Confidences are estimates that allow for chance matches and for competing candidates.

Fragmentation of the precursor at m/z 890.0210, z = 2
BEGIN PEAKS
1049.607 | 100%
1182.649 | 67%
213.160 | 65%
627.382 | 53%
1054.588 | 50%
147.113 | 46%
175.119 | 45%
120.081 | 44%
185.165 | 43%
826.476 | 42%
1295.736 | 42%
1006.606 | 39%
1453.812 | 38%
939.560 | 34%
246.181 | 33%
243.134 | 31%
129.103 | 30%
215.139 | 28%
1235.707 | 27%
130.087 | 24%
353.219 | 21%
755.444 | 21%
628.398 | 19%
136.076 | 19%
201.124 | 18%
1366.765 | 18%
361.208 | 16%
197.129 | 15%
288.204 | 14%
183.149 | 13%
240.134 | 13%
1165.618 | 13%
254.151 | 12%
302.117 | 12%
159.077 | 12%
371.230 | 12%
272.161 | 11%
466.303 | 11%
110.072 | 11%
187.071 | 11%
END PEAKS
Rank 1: VLLSALQDLAQPLLER
Confidence: 99%
Mass error: -1.5 ppm; Precursor neutral mass: 1778.027 Da; Order not shown by the fragments: V1-L2, P12-E15
Matched peaks: 159.08 -> SA internal | 175.12 -> y1 | 185.17 -> a2 | 201.12 -> LS internal | 213.16 -> b2 | 215.14 -> LE-CO internal | 243.13 -> LE internal | 254.15 -> LSA-H2O internal | 272.16 -> LSA internal | 466.30 -> b5-H2O | 627.38 -> y5 | 755.44 -> y6 | 826.48 -> y7 | 939.56 -> y8 | 1006.61 -> b10-H2O | 1054.59 -> y9 | 1165.62 -> y10-NH3 | 1182.65 -> y10 | 1295.74 -> y11 | 1366.77 -> y12 | 1453.81 -> y13

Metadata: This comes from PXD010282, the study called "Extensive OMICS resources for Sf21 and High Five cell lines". The study's record names Spodoptera frugiperda and Trichoplusia ni. Sample details: strain: Sf21; material: cells; extract: tryptic peptides, high pH reversed-phase prefractionated; method: MaxQuant Andromeda peak list, HCD FTMS. Peptides were produced with trypsin as the protease. Where isotope peaks gave a fragment's charge, it was converted to its singly charged m/z.